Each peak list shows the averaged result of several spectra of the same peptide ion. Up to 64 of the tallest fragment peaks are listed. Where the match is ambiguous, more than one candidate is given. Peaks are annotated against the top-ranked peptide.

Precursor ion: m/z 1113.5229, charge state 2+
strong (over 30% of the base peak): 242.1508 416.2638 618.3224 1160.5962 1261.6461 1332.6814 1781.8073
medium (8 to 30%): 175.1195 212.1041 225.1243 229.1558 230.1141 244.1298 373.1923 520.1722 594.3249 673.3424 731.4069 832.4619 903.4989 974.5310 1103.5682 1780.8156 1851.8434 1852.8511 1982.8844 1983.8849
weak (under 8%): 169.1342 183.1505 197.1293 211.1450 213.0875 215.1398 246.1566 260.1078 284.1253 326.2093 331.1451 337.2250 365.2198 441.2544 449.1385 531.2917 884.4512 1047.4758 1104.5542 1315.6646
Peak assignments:
175.1195  y1 +R
246.1566  y2 +A
416.2638  y4 +GL
531.2917  y5 +D
618.3224  y6 +S
731.4069  y7 +I
832.4619  y8 +T
903.4989  y9 +A
974.5310  y10 +A
1103.5682  y11 +E
1160.5962  y12 +G
1261.6461  y13 +T
1332.6814  y14 +A
242.1508  b2 +IQ
373.1923  b3 +M
1315.6646  y14-NH3
225.1243  b2-NH3
197.1293  internal TI-H2O
212.1041  internal ATG-H2O
215.1398  internal TI
230.1141  internal ATG
244.1298  internal AAT
260.1078  internal QM
331.1451  internal QMA
1104.5542  y11 13C
Potential peptides:
* IQMACCLMATGEAATISDGLAR (99%)
Modifications: none
Matched intensity: 71%

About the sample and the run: The sample was prepared from Escherichia coli. Fragmented using HCD.